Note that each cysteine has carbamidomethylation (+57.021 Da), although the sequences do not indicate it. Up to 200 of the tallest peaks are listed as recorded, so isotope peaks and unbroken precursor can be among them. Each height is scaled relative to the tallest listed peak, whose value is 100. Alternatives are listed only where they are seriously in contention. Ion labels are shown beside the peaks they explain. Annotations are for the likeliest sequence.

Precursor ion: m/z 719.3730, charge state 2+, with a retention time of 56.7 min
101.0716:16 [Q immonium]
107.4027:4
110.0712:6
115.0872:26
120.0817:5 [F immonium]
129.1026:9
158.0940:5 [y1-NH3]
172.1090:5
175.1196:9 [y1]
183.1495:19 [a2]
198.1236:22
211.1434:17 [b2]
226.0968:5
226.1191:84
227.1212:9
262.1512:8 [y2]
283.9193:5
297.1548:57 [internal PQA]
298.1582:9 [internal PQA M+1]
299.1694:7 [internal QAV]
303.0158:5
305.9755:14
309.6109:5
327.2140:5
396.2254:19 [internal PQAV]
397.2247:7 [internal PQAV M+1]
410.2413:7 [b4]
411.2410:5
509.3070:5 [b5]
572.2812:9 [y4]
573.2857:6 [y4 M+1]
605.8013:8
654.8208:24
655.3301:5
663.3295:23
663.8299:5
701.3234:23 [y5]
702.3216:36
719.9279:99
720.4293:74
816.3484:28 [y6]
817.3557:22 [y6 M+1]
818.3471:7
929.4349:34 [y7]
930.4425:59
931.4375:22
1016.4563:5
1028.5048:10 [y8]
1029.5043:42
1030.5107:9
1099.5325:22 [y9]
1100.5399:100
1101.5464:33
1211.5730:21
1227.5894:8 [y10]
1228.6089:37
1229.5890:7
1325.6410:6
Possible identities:
#1 IPQAVIDEFYSR, secure
Cleavages seen: 9 of 11 | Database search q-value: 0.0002 | From protein: V-type proton ATPase subunit B, kidney isoform (ATP6V1B1, P15313) | Organism: Homo sapiens | Observed mass: 1436.731 Da | Order taken from the database: I1-P2, F9-Y10

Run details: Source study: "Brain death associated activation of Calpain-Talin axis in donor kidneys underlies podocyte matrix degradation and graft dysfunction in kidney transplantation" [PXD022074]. The material is from Homo sapiens. The proteins underwent trypsin digestion. What were the spectra measured on? Q Exactive HF.